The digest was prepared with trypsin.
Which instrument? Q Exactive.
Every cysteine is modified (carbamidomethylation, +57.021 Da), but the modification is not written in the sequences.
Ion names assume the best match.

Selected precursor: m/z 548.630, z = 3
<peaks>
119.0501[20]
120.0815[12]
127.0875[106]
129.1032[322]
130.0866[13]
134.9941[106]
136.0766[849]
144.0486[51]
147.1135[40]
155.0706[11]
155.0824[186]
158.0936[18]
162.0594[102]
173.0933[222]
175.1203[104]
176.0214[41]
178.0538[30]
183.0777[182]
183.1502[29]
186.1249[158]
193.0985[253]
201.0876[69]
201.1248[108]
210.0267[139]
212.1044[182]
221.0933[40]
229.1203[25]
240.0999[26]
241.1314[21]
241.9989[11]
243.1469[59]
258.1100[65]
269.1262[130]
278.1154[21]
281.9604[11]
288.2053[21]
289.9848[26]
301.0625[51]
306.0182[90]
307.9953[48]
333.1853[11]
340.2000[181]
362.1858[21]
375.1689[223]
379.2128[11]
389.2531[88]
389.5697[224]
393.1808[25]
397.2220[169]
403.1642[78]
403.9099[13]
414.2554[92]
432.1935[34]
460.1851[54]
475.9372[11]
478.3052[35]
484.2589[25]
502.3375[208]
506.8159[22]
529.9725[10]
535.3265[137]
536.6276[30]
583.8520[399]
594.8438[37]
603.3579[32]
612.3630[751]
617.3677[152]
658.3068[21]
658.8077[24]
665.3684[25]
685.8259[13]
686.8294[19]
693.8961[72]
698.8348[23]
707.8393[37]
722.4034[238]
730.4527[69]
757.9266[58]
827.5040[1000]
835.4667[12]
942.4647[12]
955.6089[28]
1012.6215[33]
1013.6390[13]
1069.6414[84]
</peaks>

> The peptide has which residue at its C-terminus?
R = arginine.

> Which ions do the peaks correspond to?
y1 +R 175.1203
y2 +I 288.2053
y3 +T 389.2531
y4 +I 502.3375
y5 +D 617.3677
y6 +L 730.4527
y7 +P 827.5040
y7²⁺ 414.2554
y8 +K 955.6089
y8²⁺ 478.3052
y9 +G 1012.6215
y9²⁺ 506.8159
y10 +G 1069.6414
y10²⁺ 535.3265
y11²⁺ +P 583.8520
y12²⁺ +G 612.3630
y13²⁺ +Y 693.8961
y14²⁺ +G 722.4034
y15²⁺ +A 757.9266
b2 +EA 201.0876
b3 +G 258.1100
y1-NH3 158.0936
y3-H2O²⁺ 186.1249
y12-H2O²⁺ 603.3579
b2-H2O 183.0777
b3-H2O 240.0999
b4-H2O 403.1642
b5-H2O 460.1851
a2 173.0933
int(GP-CO) 127.0875
int(GP) 155.0824
int(GY-CO) 193.0985
int(LD-CO) 201.1248
int(GPG) 212.1044
int(GY) 221.0933
int(LD) 229.1203
int(GGK) 243.1469
int(GPGG) 269.1262
int(GYG) 278.1154
int(PGGK) 340.2000
int(GYGP) 375.1689
Y immonium 136.0766

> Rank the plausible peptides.
1. EAGYGPGGKPLDITIR (near certain)

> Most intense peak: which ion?
At m/z 827.5040: y7, corresponding to the last 7 residues (PLDITIR), charge 1+.

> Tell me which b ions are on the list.
b2 and b3.